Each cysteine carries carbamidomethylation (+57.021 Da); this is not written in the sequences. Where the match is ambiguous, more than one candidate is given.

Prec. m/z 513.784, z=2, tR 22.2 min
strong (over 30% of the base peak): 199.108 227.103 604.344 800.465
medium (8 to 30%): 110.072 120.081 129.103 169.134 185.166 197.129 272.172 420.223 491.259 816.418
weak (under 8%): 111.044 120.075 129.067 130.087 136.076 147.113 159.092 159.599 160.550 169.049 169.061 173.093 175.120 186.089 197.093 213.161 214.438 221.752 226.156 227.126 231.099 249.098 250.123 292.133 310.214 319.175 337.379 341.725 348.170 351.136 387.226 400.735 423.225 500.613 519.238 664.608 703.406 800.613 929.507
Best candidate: PEPVLATGSR, probability 99%
Modifications: none | Formula: C44H75N13O15 | Explained intensity: 71% | Bonds covered: 8 of 9 | From protein: Bone morphogenetic protein 1 (BMP1, P13497) | Protein positions: 827-836 | Species: Homo sapiens | Neutral mass: 1025.553 Da | Residues whose order the peaks leave open: G8-S9
Fragment assignments: 169.13: int. PV-CO | 173.09: int. AT | 175.12: y1 | 185.17: int. VL-CO | 197.13: int. PV | 199.11: a2 | 213.16: int. VL | 227.10: b2 | 310.21: int. PVL | 319.18: y3 | 400.74: y8(2+) | 420.22: y4 | 423.23: b4 | 491.26: y5 | 604.34: y6 | 703.41: y7 | 800.47: y8 | 929.51: y9

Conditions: Sample from Homo sapiens. Protein cleavage by trypsin. Fragmentation | HCD.